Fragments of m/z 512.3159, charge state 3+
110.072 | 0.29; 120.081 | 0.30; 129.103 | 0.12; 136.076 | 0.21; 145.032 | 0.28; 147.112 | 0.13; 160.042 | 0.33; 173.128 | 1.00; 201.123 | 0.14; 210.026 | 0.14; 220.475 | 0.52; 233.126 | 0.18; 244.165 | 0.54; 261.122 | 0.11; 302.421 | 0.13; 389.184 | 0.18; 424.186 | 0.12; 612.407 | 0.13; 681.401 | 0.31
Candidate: KPLPSASLDLRLPK [weak]
Marked peaks: 129.103 y1-H2O, 147.112 y1, 244.165 y2, 681.401 b7

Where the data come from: The digesting enzyme was trypsin. The mass spectrometer was Orbitrap Fusion. Multiply charged fragments may be listed at their singly charged m/z, since the data were charge-deconvoluted.